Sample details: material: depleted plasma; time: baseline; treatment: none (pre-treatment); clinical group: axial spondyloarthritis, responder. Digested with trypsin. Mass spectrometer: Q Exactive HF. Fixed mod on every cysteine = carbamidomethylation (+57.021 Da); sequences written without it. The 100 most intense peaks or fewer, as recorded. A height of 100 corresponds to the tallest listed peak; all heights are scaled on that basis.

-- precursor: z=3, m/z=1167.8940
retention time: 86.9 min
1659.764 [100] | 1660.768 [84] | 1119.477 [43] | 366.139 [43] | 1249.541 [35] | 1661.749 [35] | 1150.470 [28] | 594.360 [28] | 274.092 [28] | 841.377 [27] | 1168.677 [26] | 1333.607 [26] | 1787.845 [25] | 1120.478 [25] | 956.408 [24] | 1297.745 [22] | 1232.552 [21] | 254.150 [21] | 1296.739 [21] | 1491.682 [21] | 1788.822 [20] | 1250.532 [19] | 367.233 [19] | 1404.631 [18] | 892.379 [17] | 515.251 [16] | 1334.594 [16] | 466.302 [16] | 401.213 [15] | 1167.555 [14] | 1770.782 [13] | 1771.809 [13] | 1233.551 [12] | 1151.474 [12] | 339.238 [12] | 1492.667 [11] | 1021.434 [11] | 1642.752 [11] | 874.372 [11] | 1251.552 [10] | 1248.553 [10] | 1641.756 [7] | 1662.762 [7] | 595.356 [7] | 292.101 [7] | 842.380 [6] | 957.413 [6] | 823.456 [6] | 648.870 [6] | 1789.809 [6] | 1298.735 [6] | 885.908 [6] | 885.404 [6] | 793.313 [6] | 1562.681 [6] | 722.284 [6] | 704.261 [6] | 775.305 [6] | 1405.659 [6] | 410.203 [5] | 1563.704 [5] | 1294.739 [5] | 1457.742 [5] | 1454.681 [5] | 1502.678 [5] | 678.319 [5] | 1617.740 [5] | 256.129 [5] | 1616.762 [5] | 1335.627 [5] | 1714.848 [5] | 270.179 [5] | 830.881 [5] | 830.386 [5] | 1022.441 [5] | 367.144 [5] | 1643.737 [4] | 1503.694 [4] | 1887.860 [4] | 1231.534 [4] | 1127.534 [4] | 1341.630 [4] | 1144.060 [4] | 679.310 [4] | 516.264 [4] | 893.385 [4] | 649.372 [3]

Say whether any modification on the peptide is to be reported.
Yes, as follows: deamidation on Q9.

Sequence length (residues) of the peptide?
The peptide has 31 residues.

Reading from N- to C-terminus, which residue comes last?
R, that is, arginine.

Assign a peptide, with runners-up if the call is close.
ECVGFEAVQ[Deamidated]EVPVGLVQPASATLYDYYNPER
Confidence: high, 98%

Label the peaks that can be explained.
254.150 (int. PVG), 256.129 (int. PAS), 270.179 (int. VGL), 367.233 (int. PVGL), 401.213 (y3), 466.302 (int. PVGLV), 515.251 (y4), 594.360 (int. PVGLVQ), 678.319 (y5), 704.261 (b6-H2O), 722.284 (b6), 775.305 (b7-H2O), 793.313 (b7), 830.386 (y14^2), 830.881 (y14^2 iso1), 841.377 (y6), 842.380 (y6 iso1), 874.372 (b8-H2O), 885.404 (y15-H2O^2), 885.908 (y15-H2O^2 iso1), 892.379 (b8), 893.385 (b8 iso1), 956.408 (y7), 957.413 (y7 iso1), 1021.434 (b9), 1022.441 (b9 iso1), 1119.477 (y8), 1120.478 (y8 iso1), 1150.470 (b10), 1151.474 (b10 iso1), 1231.534 (b11-H2O), 1232.552 (y9), 1233.551 (y9 iso1), 1249.541 (b11), 1333.607 (y10), 1404.631 (y11), 1491.682 (y12), 1502.678 (b14), 1503.694 (b14 iso1), 1562.681 (y13), 1641.756 (y14-H2O), 1642.752 (y14-NH3), 1659.764 (y14), 1660.768 (y14 iso1), 1714.848 (b16), 1770.782 (y15-NH3), 1787.845 (y15)

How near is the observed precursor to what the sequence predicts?
The m/z should be 1167.8888 in theory, so the error is +4.4 ppm.

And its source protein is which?
Complement C4-A (C4A, P0C0L4), residues 1534 to 1564; it is shared, with other genes numbering 1.